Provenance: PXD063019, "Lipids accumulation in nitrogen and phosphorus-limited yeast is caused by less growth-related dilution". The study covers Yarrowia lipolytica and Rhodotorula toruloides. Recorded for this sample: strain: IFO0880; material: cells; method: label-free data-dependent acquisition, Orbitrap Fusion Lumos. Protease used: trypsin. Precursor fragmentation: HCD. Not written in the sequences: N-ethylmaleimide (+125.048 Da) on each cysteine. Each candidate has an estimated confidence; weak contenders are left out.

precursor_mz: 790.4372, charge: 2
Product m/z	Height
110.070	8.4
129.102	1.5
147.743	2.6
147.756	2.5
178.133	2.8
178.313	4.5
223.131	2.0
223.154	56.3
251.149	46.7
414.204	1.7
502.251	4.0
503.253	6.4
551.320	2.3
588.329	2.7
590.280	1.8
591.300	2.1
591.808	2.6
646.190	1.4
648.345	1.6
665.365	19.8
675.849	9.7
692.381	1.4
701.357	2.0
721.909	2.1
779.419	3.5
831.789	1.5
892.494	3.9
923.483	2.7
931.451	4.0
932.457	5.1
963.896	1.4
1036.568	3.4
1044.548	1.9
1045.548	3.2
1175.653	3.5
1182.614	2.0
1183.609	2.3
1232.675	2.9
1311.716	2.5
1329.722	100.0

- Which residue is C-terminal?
  Lysine (K)

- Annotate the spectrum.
  692.381 -> y6; 779.419 -> y7 +S; 892.494 -> y8 +I; 1175.653 -> y11 +PSV; 588.329 -> y11 2+; 1232.675 -> y12 +G; 1329.722 -> y13 +P; 665.365 -> y13 2+; 721.909 -> y14 2+ +I; 251.149 -> b2 +HI; 129.102 -> y1-H2O; 1311.716 -> y13-H2O; 223.154 -> a2; 551.320 -> int. PGPSVI; 110.070 -> Imm-H

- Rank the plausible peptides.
  HIPGPSVISTTTIEK [0.99]

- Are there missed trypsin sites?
  No site was missed.

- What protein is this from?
  chitin synthase (AAT19DRAFT_8908, A0A2T0AIQ8, Rhodotorula toruloides), residues 1040 to 1054 (not unique: other genes encoding it, 1).